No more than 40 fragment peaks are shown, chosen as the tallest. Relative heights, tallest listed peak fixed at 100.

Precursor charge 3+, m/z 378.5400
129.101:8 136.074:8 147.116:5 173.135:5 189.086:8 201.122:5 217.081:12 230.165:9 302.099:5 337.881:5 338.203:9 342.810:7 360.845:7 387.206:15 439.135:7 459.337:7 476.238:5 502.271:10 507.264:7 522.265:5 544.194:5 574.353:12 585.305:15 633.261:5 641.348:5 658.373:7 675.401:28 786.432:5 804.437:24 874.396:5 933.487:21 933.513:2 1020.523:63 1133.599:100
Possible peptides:
1. ISEETDAKLK, probability 0.99
Modifications: none | Chemical formula: C48H84N12O19 | Cleavages seen: 6 of 9 | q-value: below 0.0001 | Precursor neutral mass: 1132.598 Da | Residues whose order the peaks leave open: A7-K10
Marked peaks:
- y1-H2O, 129.101
- int SE-CO, 189.086
- b2, 201.122
- int SE, 217.081
- y4²⁺, 230.165
- y6²⁺, 338.203
- y4, 459.337
- y5, 574.353
- y6-NH3, 658.373
- y6, 675.401
- y7-H2O, 786.432
- y7, 804.437
- y8, 933.487
- y9, 1020.523
- prec, 1133.599

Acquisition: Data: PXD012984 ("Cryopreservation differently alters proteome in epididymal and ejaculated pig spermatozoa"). The sample originates from Sus scrofa domesticus. Experimental condition: material: spermatozoa. Peptides were produced with trypsin as the protease. The spectra were recorded on TripleTOF 5600.